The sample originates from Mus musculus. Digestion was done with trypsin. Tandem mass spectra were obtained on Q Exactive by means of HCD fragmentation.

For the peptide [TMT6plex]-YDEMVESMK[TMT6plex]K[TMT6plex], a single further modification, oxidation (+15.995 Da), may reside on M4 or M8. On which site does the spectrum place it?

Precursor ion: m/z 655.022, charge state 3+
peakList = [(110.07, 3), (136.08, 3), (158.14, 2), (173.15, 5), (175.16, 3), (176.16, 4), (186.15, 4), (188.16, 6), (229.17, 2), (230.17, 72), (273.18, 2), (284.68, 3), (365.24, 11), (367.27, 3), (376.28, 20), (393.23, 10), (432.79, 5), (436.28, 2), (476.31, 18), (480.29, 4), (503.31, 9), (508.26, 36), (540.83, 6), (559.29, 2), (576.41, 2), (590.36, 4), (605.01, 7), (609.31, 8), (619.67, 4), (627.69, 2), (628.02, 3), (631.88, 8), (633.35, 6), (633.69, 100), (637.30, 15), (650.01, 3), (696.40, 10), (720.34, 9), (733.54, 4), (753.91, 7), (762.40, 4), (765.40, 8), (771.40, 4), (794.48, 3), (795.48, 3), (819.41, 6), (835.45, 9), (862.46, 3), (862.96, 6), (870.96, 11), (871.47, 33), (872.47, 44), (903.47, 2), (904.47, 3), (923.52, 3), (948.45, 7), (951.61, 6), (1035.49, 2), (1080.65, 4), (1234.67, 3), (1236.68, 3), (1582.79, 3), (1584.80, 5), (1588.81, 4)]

It sits on M4: [TMT6plex]-YDEM[Oxidation]VESMK[TMT6plex]K[TMT6plex]. The modification must be on M4, not on M8, to fit y4(2+) at 476.31, y5(2+) at 540.83 and y4 at 951.61.

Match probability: 0.99
Fragment matches:
| m/z | ion |
|---|---|
| 633.69 | p-CH4SO(3+) |
| 230.17 | tag ion |
| 508.26 | b2 |
| 376.28 | y1 |
| 476.31 | y4(2+) |
| 637.30 | b3 |
| 365.24 | a1 |
| 393.23 | b1 |
| 720.34 | b4-CH4SO |
| 609.31 | a3 |
| 948.45 | b6-CH4SO |
| 819.41 | b5-CH4SO |
| 951.61 | y4 |
| 540.83 | y5(2+) |
| 432.79 | y3(2+) |
| 590.36 | y6(2+) |
| 733.54 | y2 |
| 1080.65 | y5 |
| 367.27 | y2(2+) |
| 136.08 | imm(Y) |
| 1035.49 | b7-CH4SO |